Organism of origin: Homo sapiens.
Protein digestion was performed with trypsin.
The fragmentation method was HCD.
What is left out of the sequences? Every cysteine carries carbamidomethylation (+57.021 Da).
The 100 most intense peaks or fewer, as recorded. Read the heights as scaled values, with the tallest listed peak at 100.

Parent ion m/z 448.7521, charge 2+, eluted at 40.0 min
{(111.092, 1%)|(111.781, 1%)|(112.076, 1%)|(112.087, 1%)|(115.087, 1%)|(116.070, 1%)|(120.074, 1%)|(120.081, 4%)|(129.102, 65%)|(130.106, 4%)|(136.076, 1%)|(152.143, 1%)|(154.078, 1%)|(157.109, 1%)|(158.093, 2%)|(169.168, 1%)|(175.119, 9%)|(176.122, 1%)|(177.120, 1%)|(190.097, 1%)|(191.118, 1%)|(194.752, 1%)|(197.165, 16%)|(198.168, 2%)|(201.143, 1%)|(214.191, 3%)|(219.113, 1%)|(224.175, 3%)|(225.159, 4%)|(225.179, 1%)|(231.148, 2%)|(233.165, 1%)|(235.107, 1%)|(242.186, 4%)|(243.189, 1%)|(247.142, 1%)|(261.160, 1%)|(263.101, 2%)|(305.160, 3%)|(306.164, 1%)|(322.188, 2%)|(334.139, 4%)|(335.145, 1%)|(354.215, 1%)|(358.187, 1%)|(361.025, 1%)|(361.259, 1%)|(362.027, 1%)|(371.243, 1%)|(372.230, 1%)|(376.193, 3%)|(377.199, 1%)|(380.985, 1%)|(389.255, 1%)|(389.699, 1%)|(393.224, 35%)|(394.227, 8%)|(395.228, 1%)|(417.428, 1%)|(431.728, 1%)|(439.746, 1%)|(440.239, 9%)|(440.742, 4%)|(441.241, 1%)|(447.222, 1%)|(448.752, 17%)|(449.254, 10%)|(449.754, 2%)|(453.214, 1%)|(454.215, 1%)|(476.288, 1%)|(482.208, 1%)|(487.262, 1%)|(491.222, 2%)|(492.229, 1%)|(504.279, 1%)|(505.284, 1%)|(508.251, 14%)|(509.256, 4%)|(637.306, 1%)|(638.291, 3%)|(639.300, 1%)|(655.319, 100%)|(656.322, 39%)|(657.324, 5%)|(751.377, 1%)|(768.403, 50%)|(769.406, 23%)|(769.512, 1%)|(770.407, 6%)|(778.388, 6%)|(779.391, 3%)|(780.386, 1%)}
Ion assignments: y5 = 655.319; y6 = 768.403; y5 isotope = 656.322; y3 = 393.224; y6 isotope = 769.406; precursor++ = 448.752; y4 = 508.251; precursor++ isotope = 449.254; y1 = 175.119; precursor-NH3++ = 440.239; y3 isotope = 394.227; y6 2nd isotope = 770.407; y5 2nd isotope = 657.324; b2 = 242.186; b2-NH3 = 225.159; precursor-NH3++ isotope = 440.742; internal FDA = 334.139; Imm-F = 120.081; y4 isotope = 509.256; b2-H2O = 224.175; y2-NH3 = 305.160; y5-NH3 = 638.291; a2 = 214.191; y3-NH3 = 376.193; y1-NH3 = 158.093; precursor++ 2nd isotope = 449.754; y2 = 322.188; internal FD = 263.101; y4-NH3 = 491.222; b4 = 504.279; precursor-NH3++ 2nd isotope = 441.241; precursor-H2O++ = 439.746; y6-NH3 = 751.377; b3 = 389.255; y3-NH3 isotope = 377.199; internal IFDA = 447.222; b3-H2O = 371.243; internal AF = 219.113; internal IF-CO = 233.165; internal AF-CO = 191.118; b2-H2O isotope = 225.179; y5-H2O = 637.306; y2-NH3 isotope = 306.164; internal FDA isotope = 335.145; internal IF = 261.160; a3 = 361.259; b4 isotope = 505.284; Imm-R-NH3 = 112.087; y3 2nd isotope = 395.228; y4-NH3 isotope = 492.229; internal FD-CO = 235.107; a4 = 476.288; b2 isotope = 243.189; b3-NH3 = 372.230; y1-H2O = 157.109; y1 isotope = 176.122
Possible sequences:
- KIFDAFR (prob. 0.99)
Mods: none; Chemical formula: C43H65N11O10; Calculated mass: 895.4916 Da; Explained intensity: 78%; Cleavages seen: 6 of 6; From protein: Mitogen-activated protein kinase 15 (MAPK15, Q8TD08); Protein positions: 43-49; Species: Homo sapiens; Neutral mass: 895.490 Da